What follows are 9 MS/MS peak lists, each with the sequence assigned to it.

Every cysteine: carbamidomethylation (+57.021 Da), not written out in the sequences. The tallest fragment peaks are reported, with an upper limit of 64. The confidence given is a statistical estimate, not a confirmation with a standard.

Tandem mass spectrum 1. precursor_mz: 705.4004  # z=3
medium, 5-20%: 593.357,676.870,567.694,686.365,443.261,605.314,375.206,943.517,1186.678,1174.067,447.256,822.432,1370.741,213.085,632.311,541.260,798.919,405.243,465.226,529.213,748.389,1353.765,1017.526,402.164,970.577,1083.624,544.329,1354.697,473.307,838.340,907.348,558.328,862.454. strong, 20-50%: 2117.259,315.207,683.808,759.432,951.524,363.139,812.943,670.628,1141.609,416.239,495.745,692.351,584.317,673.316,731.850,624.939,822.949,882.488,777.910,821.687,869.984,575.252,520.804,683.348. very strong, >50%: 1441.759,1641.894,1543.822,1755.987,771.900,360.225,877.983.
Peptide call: VIFIVTAGETNPLDKEVLR, probability 0.90
Assignments:
759.432  y6+
1083.624  y9+
1370.741  y12+
1441.759  y13+
771.900  y14++
1641.894  y15+
877.983  y16++
951.524  y17++
360.225  b3+
473.307  b4+
584.317  y10-NH3++
676.870  y12-H2O++
812.943  y15-NH3++

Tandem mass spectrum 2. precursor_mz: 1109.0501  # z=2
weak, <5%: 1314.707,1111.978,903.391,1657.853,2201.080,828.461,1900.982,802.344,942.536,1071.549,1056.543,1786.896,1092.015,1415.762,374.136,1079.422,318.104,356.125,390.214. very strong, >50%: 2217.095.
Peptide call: DAMLENQTPELFQDVNKPK, probability 0.90
Assignments:
828.461  y7+
1314.707  y11+
1415.762  y12+
1657.853  y14+
1786.896  y15+
802.344  b7+
903.391  b8+
2217.095  parent+

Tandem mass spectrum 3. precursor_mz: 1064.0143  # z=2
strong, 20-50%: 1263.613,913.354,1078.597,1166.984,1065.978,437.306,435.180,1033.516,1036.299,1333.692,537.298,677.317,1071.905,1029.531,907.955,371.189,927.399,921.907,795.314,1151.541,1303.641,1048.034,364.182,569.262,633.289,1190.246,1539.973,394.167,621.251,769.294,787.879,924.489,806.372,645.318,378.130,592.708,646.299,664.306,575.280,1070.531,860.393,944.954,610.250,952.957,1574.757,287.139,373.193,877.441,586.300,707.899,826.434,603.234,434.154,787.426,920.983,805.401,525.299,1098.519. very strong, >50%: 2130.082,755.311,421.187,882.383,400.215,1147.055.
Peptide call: NTAIWYQVGIVSWGMGCGK, probability 0.90
Assignments:
421.187  y4+
795.314  y7+
1151.541  y11+
287.139  b3+
400.215  b4+
586.300  b5+
1033.516  b9+
569.262  b5-NH3+
860.393  b7-NH3+

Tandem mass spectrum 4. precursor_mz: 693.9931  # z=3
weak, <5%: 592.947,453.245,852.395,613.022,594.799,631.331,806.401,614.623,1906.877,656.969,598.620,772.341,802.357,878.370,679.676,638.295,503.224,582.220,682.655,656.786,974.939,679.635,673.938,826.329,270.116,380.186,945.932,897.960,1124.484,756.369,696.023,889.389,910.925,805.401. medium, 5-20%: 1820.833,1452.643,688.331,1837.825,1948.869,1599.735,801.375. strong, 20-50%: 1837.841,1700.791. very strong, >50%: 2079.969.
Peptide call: LEHTFCTETRPYNQGAR, probability 0.90
Assignments:
805.401  y7+
1452.643  y12+
1599.735  y13+
1700.791  y14+
1837.841  y15+
380.186  b3+
889.389  b7+
638.295  b10++
1820.833  y15-NH3+
910.925  y15-NH3++
1948.869  y16-H2O+
974.939  y16-H2O++
688.331  parent-NH3+++
2079.969  parent+
503.224  internal PYNQ

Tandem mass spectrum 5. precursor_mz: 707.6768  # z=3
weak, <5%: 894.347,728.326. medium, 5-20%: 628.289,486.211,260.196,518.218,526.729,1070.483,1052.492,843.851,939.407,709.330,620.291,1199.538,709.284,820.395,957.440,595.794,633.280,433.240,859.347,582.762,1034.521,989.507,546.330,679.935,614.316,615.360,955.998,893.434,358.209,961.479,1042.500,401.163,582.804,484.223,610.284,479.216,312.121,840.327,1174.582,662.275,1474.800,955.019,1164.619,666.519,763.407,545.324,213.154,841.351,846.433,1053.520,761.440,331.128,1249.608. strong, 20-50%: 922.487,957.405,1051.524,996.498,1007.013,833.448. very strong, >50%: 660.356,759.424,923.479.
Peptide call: EAEPHYMVLEYVDLGDLK, probability 0.90
Assignments:
260.196  y2+
545.324  y5+
660.356  y6+
759.424  y7+
922.487  y8+
1051.524  y9+
1164.619  y10+
582.804  y10++
996.498  y17++
957.405  b8+
479.216  b8++
1070.483  b9+
1199.538  b10+
1034.521  y9-NH3+
312.121  b3-H2O+
709.284  b6-H2O+
840.327  b7-H2O+
939.407  b8-H2O+
1052.492  b9-H2O+
1042.500  a9+
401.163  internal DLGD
628.289  internal PHYMV

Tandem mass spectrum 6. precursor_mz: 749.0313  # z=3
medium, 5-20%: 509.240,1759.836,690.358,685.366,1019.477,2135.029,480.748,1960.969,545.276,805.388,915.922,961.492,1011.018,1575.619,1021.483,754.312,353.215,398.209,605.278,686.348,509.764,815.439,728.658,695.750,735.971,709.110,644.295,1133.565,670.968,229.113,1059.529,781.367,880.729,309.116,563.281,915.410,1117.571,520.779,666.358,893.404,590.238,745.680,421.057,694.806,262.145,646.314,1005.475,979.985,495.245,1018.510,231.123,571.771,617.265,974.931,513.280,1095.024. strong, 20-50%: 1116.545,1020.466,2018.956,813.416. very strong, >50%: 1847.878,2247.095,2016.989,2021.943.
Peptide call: EVGISEGNRDEVFQYFISR, probability 0.90
Assignments:
685.366  y5+
813.416  y6+
480.748  y7++
1759.836  y14+
2016.989  y17+
398.209  y6-H2O++
915.410  y15-NH3++

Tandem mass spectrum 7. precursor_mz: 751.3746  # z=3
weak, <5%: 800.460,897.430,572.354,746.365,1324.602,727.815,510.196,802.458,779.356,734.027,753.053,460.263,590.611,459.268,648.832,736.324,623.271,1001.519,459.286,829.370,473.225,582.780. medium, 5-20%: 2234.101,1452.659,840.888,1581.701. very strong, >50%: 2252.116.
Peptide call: NHEELKVDEETQEVLGNLR, probability 0.90
Assignments:
459.268  y4+
572.354  y5+
800.460  y7+
510.196  b4+
623.271  b5+
1324.602  b11+
1452.659  b12+
1581.701  b13+
840.888  b14++
897.430  b15++
2252.116  parent+

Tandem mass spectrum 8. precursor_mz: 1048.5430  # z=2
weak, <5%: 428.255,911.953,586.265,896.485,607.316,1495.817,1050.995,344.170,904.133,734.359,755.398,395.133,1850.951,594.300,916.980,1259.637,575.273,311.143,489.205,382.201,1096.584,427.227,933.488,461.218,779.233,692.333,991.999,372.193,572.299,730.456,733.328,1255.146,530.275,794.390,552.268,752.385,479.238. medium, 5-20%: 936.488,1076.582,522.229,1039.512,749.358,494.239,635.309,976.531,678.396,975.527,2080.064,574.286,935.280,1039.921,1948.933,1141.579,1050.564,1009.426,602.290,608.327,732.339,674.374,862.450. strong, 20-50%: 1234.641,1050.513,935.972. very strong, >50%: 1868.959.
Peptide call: LNPGGYFIGTTPNSFELIR, probability 0.90
Assignments:
975.527  y8+
1076.582  y9+
1234.641  y11+
674.374  y12++
1868.959  y17+
991.999  y18++
382.201  b4+
602.290  b6+
749.358  b7+
862.450  b8+
530.275  y9-NH3++
1850.951  y17-H2O+
732.339  b7-NH3+

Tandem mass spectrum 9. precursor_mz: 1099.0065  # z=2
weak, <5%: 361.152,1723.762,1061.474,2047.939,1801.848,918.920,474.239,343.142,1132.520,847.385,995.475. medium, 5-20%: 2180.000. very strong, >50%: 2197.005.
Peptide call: CSIINSATFAACHSQVDSTK, probability 0.90
Assignments:
1061.474  y9+
1132.520  y10+
1723.762  y16+
918.920  y17++
361.152  b3+
474.239  b4+
847.385  b8+
343.142  b3-H2O+

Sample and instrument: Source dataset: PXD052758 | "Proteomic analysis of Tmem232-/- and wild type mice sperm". Origin (species): Mus musculus. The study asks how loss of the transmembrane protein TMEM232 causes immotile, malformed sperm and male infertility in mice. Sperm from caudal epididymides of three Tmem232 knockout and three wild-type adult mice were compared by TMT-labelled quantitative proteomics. Cleavage enzyme: trypsin. The experiment used timsTOF Pro as its mass spectrometer. Processing: isotope clusters collapsed and converted to charge 1; other peaks left as measured.